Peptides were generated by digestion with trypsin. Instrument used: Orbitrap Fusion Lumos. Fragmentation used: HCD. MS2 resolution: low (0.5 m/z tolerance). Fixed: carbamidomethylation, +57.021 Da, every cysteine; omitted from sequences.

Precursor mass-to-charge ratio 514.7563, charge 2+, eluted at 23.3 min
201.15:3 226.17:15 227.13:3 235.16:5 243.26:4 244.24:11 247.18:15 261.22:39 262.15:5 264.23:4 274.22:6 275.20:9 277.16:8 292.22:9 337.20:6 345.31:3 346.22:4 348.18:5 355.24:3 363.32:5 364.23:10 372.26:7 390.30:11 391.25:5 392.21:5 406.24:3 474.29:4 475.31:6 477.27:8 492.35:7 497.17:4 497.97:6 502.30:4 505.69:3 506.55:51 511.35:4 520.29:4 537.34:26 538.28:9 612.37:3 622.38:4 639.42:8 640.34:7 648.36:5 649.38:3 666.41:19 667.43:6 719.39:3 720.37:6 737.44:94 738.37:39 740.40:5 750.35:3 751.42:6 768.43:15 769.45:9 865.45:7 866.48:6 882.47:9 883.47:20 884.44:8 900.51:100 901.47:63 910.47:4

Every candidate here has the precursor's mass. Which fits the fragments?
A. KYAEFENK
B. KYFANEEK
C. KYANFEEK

The answer is A.

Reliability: 0.99
Identified fragments: y2-H2O 243.26; y2-NH3 244.24; y2 261.22; a2 264.23; b2-H2O 274.22; b2-NH3 275.20; b2 292.22; b3-H2O 345.31; b3-NH3 346.22; b3 363.32; y3-H2O 372.26; y3 390.30; b4-H2O 474.29; b4-NH3 475.31; b4 492.35; y4-NH3 520.29; y4 537.34; y4 iso1 538.28; b5-NH3 622.38; b5 639.42; y5-H2O 648.36; y5 666.41; y5 iso1 667.43; y6-H2O 719.39; y6-NH3 720.37; y6 737.44; y6 iso1 738.37; a6 740.40; b6-H2O 750.35; b6-NH3 751.42; b6 768.43; b6 iso1 769.45; b7-NH3 865.45; b7 882.47; y7-NH3 883.47; y7-NH3 iso1 884.44; y7 900.51; y7 iso1 901.47